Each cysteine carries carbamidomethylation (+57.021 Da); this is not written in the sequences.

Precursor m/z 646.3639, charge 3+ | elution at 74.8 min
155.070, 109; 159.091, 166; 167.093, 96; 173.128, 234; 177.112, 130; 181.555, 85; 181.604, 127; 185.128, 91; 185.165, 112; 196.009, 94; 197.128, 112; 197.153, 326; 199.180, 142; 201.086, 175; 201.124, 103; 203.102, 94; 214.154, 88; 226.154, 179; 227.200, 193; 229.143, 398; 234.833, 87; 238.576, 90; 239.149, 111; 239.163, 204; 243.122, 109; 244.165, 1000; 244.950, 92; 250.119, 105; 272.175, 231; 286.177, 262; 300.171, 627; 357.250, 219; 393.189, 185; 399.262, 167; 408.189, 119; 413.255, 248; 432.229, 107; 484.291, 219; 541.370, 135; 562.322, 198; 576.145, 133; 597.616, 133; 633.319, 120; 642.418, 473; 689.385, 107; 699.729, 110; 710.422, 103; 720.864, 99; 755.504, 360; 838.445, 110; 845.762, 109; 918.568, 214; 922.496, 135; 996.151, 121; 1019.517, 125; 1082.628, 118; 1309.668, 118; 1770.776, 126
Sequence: IWIAPTSSYYLTALIPK
Probability: 99%
Alternatives: n/a
Mods: none | Molecular formula: C95H145N19O24 | Precursor mass error: -0.6 ppm | Matched intensity: 46% | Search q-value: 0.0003 | Source protein: Xaa-Pro aminopeptidase ApepP (ApepP, Q9VJG0)
Annotation: y2 = 244.165, y3 = 357.250, y5 = 541.370, y6 = 642.418, y7 = 755.504, y8 = 918.568, b2 = 300.171, b3 = 413.255, b4 = 484.291, b9 = 1019.517, y2-18 = 226.154, b8-18 = 838.445, a2 = 272.175, int(LTA) = 286.177, int(LTAL) = 399.262, immonium W = 159.091

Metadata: The sample was prepared from Drosophila melanogaster. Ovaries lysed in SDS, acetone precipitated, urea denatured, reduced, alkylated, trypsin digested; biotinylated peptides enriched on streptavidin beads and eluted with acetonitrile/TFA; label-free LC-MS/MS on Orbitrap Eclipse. Recorded for this sample: material: ovary; extract: streptavidin-enriched biotinylated peptides. Peptides were generated by digestion with trypsin. Data were collected with HCD fragmentation on Orbitrap Eclipse.